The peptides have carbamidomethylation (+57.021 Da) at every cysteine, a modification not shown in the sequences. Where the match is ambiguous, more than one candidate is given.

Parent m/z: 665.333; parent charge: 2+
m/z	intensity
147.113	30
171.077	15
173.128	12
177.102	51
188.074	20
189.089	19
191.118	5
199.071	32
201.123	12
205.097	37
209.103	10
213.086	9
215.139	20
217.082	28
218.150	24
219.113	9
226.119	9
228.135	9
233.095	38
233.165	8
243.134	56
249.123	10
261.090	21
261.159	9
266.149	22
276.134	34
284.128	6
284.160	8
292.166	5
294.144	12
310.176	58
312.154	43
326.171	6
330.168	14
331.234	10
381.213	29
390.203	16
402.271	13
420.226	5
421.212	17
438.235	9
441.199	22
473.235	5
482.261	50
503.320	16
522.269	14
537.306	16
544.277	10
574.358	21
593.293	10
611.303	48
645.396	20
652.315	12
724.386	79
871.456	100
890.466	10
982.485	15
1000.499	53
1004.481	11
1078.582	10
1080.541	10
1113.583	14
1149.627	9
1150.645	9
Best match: ESLEFLETAYK
Conf.: almost certain, 99%
Theoretical neutral mass: 1328.6500 Da | Explained intensity: 57% | Cleavages seen: 9 of 10 | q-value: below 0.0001 | Protein: J domain-containing protein (B9G79_13005, A0A1Z3NAC0) | Organism: Bdellovibrio bacteriovorus
Assignments:
y1	147.113
internal SL-CO	173.128
a2	189.089
b2-H2O	199.071
internal SL	201.123
internal LE-CO	215.139
b2	217.082
internal FL-CO	233.165
internal LE	243.134
internal FL	261.159
y2-H2O	292.166
y2	310.176
b3-H2O	312.154
b3	330.168
y3	381.213
internal LEF	390.203
b4-H2O	441.199
y4	482.261
y5-H2O	593.293
y5	611.303
y6	724.386
y7	871.456
y8-H2O	982.485
y8	1000.499
y9	1113.583

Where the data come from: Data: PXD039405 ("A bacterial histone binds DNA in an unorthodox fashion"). Conditions of this sample: organism: Bdellovibrio bacteriovorus; material: cells; extract: whole cell extract; method: Q Exactive, HCD, 120 min gradient. Protein cleavage by trypsin. MS2 fragmentation method: HCD.